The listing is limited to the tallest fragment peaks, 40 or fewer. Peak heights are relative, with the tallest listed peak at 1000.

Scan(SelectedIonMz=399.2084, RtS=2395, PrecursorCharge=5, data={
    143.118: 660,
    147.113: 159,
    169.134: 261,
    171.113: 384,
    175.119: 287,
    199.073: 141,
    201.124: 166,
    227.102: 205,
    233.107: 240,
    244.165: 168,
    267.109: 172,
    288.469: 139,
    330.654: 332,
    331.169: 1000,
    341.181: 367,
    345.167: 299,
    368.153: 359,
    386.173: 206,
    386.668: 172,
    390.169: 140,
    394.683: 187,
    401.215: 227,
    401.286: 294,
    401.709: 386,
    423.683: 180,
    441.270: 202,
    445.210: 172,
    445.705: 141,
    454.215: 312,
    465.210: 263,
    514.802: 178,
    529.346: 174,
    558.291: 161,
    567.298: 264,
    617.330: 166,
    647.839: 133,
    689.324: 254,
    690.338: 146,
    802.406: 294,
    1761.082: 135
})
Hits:
1) VAPEEHPVLLTEAPLNPK, carrying a calcium ion in place of two protons (+37.947 Da) at an undetermined site (toss-up)
Precursor neutral mass: 1991.006 Da
Ion assignments: 143.118 a2; 147.113 y1; 171.113 b2; 244.165 y2; 341.181 y3-NH3; 394.683 y7-H2O(2+); 445.210 y8-H2O(2+); 445.705 y8-NH3(2+); 454.215 y8(2+); 558.291 y10-H2O(2+); 567.298 y10(2+); 689.324 int. PEEHPV

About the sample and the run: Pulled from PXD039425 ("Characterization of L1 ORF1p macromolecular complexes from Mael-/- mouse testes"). Organism(s): Mus musculus. Protease: trypsin. Acquired on Q Exactive with HCD.